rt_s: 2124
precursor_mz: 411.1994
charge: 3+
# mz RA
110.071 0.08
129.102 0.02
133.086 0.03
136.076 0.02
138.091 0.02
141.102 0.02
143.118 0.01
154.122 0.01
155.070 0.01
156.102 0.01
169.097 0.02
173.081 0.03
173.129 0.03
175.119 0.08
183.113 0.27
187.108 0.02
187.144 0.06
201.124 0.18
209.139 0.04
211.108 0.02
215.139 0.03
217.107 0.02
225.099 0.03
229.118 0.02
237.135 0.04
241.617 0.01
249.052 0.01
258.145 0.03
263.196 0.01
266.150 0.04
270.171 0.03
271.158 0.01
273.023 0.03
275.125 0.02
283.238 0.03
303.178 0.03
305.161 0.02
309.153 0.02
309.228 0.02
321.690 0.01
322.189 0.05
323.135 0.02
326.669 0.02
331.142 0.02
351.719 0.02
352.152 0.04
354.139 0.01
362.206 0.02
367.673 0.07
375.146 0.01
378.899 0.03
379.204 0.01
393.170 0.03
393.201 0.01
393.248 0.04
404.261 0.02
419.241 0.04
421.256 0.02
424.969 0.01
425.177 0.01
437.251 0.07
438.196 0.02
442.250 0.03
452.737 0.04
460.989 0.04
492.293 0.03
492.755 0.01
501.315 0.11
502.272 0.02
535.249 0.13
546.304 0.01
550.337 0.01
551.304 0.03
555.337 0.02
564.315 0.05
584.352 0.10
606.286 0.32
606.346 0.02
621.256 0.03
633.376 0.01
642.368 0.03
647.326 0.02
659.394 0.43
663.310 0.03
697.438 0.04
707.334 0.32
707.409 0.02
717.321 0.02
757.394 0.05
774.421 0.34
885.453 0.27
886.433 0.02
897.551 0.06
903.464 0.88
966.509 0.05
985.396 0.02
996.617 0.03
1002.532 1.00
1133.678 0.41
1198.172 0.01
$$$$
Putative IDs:
1) SHEANSNAVRF (confidence 90%)
Elemental formula: C51H78N18O18 | Bond coverage: 6 of 10 | Organism: Homo sapiens | Measured neutral mass: 1230.576 Da | Order not shown by the fragments: S1-H2, N5-N7, R10-F11
Peak annotations:
322.189 y2 +RF
421.256 y3 +V
492.293 y4 +A
225.099 b2 +SH
354.139 b3 +E
425.177 b4 +A
305.161 y2-NH3
110.071 Imm-H

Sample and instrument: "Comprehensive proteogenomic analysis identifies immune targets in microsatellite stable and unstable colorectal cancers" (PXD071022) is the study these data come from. Species of origin: Homo sapiens. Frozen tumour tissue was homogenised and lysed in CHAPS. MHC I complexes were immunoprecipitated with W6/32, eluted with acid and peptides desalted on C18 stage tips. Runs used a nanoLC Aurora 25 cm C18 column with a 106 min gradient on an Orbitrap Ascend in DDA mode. Experimental condition: material: primary tumor tissue (colon); clinical group: colorectal adenocarcinoma; extract: HLA class I peptides (W6/32 immunoprecipitation). No protease step here; the peptides were measured undigested. Data acquired on Orbitrap Ascend.